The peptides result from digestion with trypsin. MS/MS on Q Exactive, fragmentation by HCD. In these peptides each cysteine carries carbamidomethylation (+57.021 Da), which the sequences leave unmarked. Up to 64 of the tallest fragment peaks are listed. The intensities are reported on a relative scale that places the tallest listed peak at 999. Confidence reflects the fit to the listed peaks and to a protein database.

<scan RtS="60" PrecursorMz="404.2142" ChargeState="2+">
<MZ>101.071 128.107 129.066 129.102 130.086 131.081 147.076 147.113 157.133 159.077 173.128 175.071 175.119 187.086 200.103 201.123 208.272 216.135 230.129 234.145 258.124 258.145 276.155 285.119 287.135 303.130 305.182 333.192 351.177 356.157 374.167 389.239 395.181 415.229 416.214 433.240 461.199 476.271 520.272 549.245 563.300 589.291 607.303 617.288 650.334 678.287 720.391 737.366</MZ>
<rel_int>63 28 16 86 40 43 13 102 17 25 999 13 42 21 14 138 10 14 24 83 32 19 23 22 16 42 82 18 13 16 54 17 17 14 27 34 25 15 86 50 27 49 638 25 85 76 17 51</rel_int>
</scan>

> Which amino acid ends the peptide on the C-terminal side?
K = lysine.

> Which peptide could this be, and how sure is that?
#1 SLSSQASK (secure, 99%)

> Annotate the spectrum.
147.113 (y1), 234.145 (y2), 305.182 (y3), 433.240 (y4), 520.272 (y5), 607.303 (y6), 720.391 (y7), 201.123 (b2), 129.102 (y1-H2O), 130.086 (y1-NH3), 216.135 (y2-H2O), 415.229 (y4-H2O), 416.214 (y4-NH3), 589.291 (y6-H2O), 173.128 (a2), 131.081 (internal AS-CO), 147.076 (internal SS-CO), 159.077 (internal AS), 175.071 (internal SS), 200.103 (internal QA), 285.119 (internal SSQ-H2O), 287.135 (internal SQA), 303.130 (internal SSQ), 374.167 (internal SSQA), 101.071 (immonium Q)

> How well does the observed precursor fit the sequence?
The error is +0.6 ppm, given a calculated m/z of 404.2140.